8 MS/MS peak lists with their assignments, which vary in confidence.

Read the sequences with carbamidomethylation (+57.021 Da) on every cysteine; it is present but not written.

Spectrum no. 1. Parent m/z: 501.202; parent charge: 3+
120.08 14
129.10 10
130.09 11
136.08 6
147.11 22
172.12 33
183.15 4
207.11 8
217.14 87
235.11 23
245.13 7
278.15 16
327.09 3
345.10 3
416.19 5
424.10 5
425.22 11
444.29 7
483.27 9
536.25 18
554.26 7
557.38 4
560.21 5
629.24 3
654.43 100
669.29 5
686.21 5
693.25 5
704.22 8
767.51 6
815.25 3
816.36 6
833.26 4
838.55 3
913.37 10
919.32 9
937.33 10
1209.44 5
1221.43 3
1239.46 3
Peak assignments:
- 147.11: y1 +K
- 278.15: y2 +M
- 425.22: y3 +F
- 554.26: y4 +E
- 693.25: y5 +D[Cation:Al]
- 629.24: y10(2+)
- 245.13: b2 +MI
- 129.10: y1-H2O
- 130.09: y1-NH3
- 536.25: y4-H2O
- 937.33: y7-NH3
- 1239.46: y10-H2O
- 217.14: a2
- 120.08: immonium F
Call: MISSENFDEFMK plus an aluminium ion in place of three protons (+23.958 Da), site not determined [probable]
From protein: Fatty acid-binding protein, muscle (LOC113493519, A0A7E5VGA5) | Position in protein: 10-21 | Organism: Trichoplusia ni

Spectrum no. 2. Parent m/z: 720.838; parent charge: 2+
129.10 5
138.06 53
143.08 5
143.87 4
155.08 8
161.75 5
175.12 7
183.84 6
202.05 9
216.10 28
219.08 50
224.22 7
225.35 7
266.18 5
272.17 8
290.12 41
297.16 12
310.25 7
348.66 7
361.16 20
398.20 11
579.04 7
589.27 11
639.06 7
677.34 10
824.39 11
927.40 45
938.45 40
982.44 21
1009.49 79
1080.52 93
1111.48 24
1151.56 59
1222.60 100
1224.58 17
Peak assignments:
- 175.12: y1 +R
- 677.34: y5
- 938.45: y7 +NF
- 1009.49: y8 +A
- 1080.52: y9 +A
- 1151.56: y10 +A
- 1222.60: y11 +A
- 219.08: b2 +AM[Oxidation]
- 290.12: b3 +A
- 361.16: b4 +A
- 155.08: b2-CH4SO
- 297.16: b4-CH4SO
- 143.08: int. AA
Call: AM[Oxidation]AAAANFAW[Dioxidation]VNR [probable]
Modified residues: oxidation on M2 and dioxidation on W10 | Calculated mass: 1439.6616 Da

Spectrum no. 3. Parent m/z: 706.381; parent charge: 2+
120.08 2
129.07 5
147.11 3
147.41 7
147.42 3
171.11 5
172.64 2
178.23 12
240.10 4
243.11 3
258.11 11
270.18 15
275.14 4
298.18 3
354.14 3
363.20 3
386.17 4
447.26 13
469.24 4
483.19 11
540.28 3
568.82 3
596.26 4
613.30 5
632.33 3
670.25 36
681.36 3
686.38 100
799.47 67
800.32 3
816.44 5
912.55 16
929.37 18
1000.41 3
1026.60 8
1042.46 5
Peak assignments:
- 147.11: y1 +K
- 447.26: y5
- 686.38: y8 +PAA
- 799.47: y9 +I
- 912.55: y10 +I
- 1026.60: y11 +N
- 129.07: b2 +GA
- 258.11: b3 +Q[Deamidated]
- 386.17: b4 +Q
- 613.30: b6 +NI
- 240.10: b3-H2O
- 483.19: b5-NH3
- 596.26: b6-NH3
- 243.11: int. QN
- 469.24: int. PAATGA
Call: GAQ[Deamidated]QNIIPAATGAAK [confident]
Modified residues: deamidation on Q3 | Calculated mass: 1410.7467 Da

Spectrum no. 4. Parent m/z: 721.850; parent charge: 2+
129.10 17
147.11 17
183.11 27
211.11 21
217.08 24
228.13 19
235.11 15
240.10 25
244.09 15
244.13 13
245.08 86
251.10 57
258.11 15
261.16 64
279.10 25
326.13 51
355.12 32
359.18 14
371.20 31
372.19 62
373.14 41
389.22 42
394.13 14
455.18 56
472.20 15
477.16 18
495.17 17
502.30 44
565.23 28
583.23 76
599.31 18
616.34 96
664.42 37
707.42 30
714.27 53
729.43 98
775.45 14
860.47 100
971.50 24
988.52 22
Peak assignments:
- 147.11: y1 +K
- 261.16: y2 +N
- 389.22: y3 +Q
- 502.30: y4 +I
- 616.34: y5 +N
- 729.43: y6 +L
- 860.47: y7 +M
- 988.52: y8 +Q
- 211.11: b2 +[Glu->pyro-Glu]-EV
- 326.13: b3 +D
- 455.18: b4 +E
- 583.23: b5 +Q
- 714.27: b6 +M
- 129.10: y1-H2O
- 244.13: y2-NH3
- 371.20: y3-H2O
- 372.19: y3-NH3
- 599.31: y5-NH3
- 971.50: y8-NH3
- 565.23: b5-H2O
- 183.11: a2
- 217.08: int. DE-CO
- 228.13: int. LN
- 240.10: int. EQ-H2O
- 245.08: int. DE
- 258.11: int. EQ
- 355.12: int. DEQ-H2O
- 359.18: int. MLN
- 373.14: int. DEQ
- 472.20: int. VDEQ
Call: [Glu->pyro-Glu]-EVDEQMLNIQNK [likely]

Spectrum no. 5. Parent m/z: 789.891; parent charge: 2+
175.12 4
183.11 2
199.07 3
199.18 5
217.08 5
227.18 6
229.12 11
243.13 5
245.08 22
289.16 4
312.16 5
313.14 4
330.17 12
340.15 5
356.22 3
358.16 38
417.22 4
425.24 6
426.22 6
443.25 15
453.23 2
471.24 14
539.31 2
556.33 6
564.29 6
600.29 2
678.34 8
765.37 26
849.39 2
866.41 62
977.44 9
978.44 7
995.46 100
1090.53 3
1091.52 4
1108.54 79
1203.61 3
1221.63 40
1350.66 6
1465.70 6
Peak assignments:
- 175.12: y1 +R
- 289.16: y2 +N
- 417.22: y3 +Q
- 564.29: y4 +F
- 678.34: y5 +N
- 765.37: y6 +S
- 866.41: y7 +T
- 995.46: y8 +E
- 1108.54: y9 +L
- 1221.63: y10 +L
- 1350.66: y11 +E
- 1465.70: y12 +N[Deamidated]
- 229.12: b2 +LN[Deamidated]
- 358.16: b3 +E
- 471.24: b4 +L
- 849.39: y7-NH3
- 977.44: y8-H2O
- 978.44: y8-NH3
- 1090.53: y9-H2O
- 1091.52: y9-NH3
- 1203.61: y10-H2O
- 340.15: b3-H2O
- 453.23: b4-H2O
- 330.17: a3
- 443.25: a4
- 199.18: int. LL-CO
- 217.08: int. N[Deamidated]E-CO
- 227.18: int. LL
- 243.13: int. EL
- 245.08: int. N[Deamidated]E
- 356.22: int. ELL
Call: LN[Deamidated]ELLETSNFQNR [confident]
Modified residues: deamidation on N2 | Calculated mass: 1577.7686 Da

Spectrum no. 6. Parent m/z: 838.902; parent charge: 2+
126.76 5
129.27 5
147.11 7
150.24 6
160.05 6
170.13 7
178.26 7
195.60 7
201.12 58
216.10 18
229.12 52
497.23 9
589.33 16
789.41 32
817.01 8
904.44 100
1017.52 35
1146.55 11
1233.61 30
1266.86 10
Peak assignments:
- 147.11: y1 +K
- 589.33: y5
- 789.41: y7 +AE
- 904.44: y8 +N[Deamidated]
- 1017.52: y9 +L
- 1146.55: y10 +E
- 1233.61: y11 +S
- 229.12: b2 +DL
- 201.12: a2
- 216.10: int. SQ
Call: DLSQSELN[Deamidated]AETNNLK [confident]
Modified residues: deamidation on N8 | Calculated mass: 1675.7901 Da

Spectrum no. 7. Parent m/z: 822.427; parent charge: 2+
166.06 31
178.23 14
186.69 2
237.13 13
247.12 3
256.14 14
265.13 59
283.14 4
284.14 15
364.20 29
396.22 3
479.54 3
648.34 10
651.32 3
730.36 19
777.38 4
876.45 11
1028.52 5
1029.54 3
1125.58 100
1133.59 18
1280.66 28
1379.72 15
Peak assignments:
- 648.34: y6
- 777.38: y7 +E
- 876.45: y8 +V
- 1133.59: y11 +GTV
- 1280.66: y12 +F
- 1379.72: y13 +V
- 166.06: b1 +[Formyl]-H
- 265.13: b2 +V
- 364.20: b3 +V
- 247.12: b2-H2O
- 651.32: b6-H2O
- 237.13: a2
Call: [Formyl]-HVVFGTVVEGMDVVK [probable]
Modified residues: formylation on the N-terminus | Calculated mass: 1642.8389 Da

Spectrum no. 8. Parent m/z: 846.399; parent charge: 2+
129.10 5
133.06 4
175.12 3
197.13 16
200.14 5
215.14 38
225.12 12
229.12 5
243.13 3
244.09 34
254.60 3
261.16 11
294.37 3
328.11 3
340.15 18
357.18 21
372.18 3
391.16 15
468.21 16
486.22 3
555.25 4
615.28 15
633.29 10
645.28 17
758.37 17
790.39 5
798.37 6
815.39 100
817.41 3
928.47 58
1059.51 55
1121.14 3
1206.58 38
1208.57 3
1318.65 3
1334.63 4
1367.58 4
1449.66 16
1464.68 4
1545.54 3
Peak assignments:
- 261.16: y2 +NK
- 372.18: y3 +E[Dehydrated]
- 645.28: y6 +DGT
- 758.37: y7 +L
- 815.39: y8 +G
- 928.47: y9 +L
- 1059.51: y10 +M
- 1206.58: y11 +F
- 1334.63: y12 +Q
- 1449.66: y13 +D
- 243.13: b2 +EI
- 486.22: b4 +DQ
- 633.29: b5 +F
- 129.10: y1-H2O
- 225.12: b2-H2O
- 340.15: b3-H2O
- 468.21: b4-H2O
- 615.28: b5-H2O
- 215.14: a2
- 229.12: int. ID
- 244.09: int. DQ
- 357.18: int. IDQ
- 391.16: int. DQF
Call: EIDQFMLGLDGTE[Dehydrated]NK [unlikely]; alternatively EIDQFMLGLDGT[Dehydrated]ENK [unlikely]; alternatively EIDQFMLGLD[Dehydrated]GTENK [unlikely]
The site of the modification is ambiguous.

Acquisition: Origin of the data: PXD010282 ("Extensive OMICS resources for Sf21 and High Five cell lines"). The study's record names Spodoptera frugiperda and Trichoplusia ni. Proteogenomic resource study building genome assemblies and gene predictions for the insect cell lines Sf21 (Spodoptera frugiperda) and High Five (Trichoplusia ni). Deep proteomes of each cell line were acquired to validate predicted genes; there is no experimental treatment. Protease for the digest: trypsin. Fragments with a clear isotope pattern were recalculated as singly charged ions.